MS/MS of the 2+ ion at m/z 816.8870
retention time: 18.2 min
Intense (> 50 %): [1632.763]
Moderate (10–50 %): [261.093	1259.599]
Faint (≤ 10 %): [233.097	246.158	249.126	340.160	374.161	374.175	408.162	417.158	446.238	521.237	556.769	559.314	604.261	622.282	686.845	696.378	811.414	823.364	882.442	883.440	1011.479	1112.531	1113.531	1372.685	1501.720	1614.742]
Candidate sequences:
* MELFTEADHLAEAR [0.99]
Chemical formula: C70H109N19O24S | Calculated monoisotopic mass: 1631.7614 Da | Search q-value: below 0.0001 | Organism: Akkermansia muciniphila | Observed mass: 1631.759 Da | Order taken from the database: A11-E12, A13-R14
Fragment assignments: y2 at 246.158, y4 at 446.238, y5 at 559.314, y6 at 696.378, y7 at 811.414, y8 at 882.442, y9 at 1011.479, y10 at 1112.531, y10(2+) at 556.769, y11 at 1259.599, y12 at 1372.685, y12(2+) at 686.845, y13 at 1501.720, b2 at 261.093, b3 at 374.175, b4 at 521.237, b5 at 622.282, a2 at 233.097, precursor at 1632.763, internal TEAD at 417.158, y8 isotope at 883.440

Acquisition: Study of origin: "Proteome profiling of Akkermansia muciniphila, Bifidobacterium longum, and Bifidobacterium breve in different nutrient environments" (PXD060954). The material is from Akkermansia muciniphila ATCC BAA-835. Sample details: strain: ATCC BAA-835; treatment: monoculture; medium: BHI base medium; material: cell pellet; time: 24 h. Digestion: trypsin. The experiment used timsTOF Pro as its mass spectrometer.